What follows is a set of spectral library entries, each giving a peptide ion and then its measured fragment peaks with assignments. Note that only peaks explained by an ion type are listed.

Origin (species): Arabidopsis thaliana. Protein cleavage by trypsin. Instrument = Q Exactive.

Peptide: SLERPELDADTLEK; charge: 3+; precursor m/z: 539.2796
512.248 74 ERPE internal
587.299 32 y5-H2O
605.308 132 y5
643.835 145 y11^2+
676.352 147 y6
684.370 75 a6
694.358 42 b6-H2O
699.349 243 y12-H2O^2+
708.353 999 y12^2+
712.364 253 b6
764.899 160 y13^2+
791.378 194 y7
825.447 42 b7
904.469 54 y8
940.479 92 b8
1112.561 95 y10-H2O
1130.562 120 y10
Match probability: 0.99

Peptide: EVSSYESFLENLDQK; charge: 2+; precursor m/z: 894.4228
390.199 243 y3
617.327 252 y5
746.371 322 y6
859.458 296 y7
1006.525 458 y8
1093.552 999 y9
1222.605 876 y10
1385.664 472 y11
1559.729 605 y13
Match probability: 0.99

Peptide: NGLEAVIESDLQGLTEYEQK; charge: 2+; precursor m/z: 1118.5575
485.239 110 b5
556.311 24 a6
567.281 145 y4
584.309 66 b6
678.305 24 y5-H2O
696.320 56 y5
797.373 127 y6
826.432 27 b8
967.475 165 y8
1078.499 83 y9-NH3
1095.535 41 y9
1208.626 130 y10
1323.651 83 y11
1410.676 314 y12
1521.711 60 y13-H2O
1539.725 694 y13
1635.802 53 y14-NH3
1652.800 999 y14
1751.868 254 y15
Match probability: 0.99

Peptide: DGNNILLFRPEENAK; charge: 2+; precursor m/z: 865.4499
384.110 77 b4-NH3
461.238 31 y4
486.234 64 a5
497.197 66 b5-NH3
514.228 136 b5
627.308 54 b6
665.378 28 y11^2+
669.325 17 y6-H2O
687.333 73 y6
722.398 54 y12^2+
740.394 16 b7
779.421 26 y13^2+
799.421 22 y14-NH3^2+
807.934 130 y14^2+
826.415 19 y7-NH3
843.432 150 y7
856.939 211 precursor-NH3^2+
972.486 72 y8-H2O
990.504 320 y8
1043.568 115 b9
1086.565 136 y9-NH3
1103.589 502 y9
1199.650 158 y10-NH3
1216.675 999 y10
1269.657 86 b11
1329.764 204 y11
1398.705 125 b12
1443.800 60 y12
1512.751 107 b13
1583.792 126 b14
Match probability: 0.99